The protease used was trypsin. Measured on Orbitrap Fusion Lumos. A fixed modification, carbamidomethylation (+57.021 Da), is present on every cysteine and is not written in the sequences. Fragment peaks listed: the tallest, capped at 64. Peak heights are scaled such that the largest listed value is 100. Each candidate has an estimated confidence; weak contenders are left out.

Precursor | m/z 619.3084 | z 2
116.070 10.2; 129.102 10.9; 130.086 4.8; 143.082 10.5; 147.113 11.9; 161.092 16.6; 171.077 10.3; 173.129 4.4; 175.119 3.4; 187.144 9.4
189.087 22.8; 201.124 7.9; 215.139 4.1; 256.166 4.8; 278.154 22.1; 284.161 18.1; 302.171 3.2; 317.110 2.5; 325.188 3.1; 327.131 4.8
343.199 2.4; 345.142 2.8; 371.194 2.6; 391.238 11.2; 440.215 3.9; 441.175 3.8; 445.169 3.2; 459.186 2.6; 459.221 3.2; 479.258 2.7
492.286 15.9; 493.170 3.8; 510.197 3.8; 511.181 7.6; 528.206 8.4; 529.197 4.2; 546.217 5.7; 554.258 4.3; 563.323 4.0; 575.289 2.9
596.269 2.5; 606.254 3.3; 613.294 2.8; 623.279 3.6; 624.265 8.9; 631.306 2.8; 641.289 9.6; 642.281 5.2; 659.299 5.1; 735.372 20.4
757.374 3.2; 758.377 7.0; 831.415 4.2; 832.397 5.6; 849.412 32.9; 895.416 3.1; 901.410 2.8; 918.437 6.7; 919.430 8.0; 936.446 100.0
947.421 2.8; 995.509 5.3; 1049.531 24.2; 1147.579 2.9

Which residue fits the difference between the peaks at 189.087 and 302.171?
The step is 113.084; leucine or isoleucine (L/I) has residue mass 113.084 and matches it.

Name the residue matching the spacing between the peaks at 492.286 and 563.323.
For a gap of 71.037, the match is alanine (A), with residue mass 71.037.

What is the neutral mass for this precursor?
Multiplying (m/z − 1.00728) by 2 gives a neutral mass of 1236.602 Da.

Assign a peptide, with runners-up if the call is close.
STISNDGATIMK, secure

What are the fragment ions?
129.102 -> y1-H2O; 130.086 -> y1-NH3; 147.113 -> y1; 161.092 -> a2; 171.077 -> b2-H2O; 173.129 -> int IS-CO; 187.144 -> int TI-CO; 189.087 -> b2; 201.124 -> int IS; 215.139 -> int TI; 278.154 -> y2; 284.161 -> b3-H2O; 302.171 -> b3; 317.110 -> int SND; 343.199 -> int GATI; 345.142 -> int DGAT; 371.194 -> b4-H2O; 391.238 -> y3; 492.286 -> y4; 563.323 -> y5; 735.372 -> y7; 849.412 -> y8; 918.437 -> y9-H2O; 936.446 -> y9; 1049.531 -> y10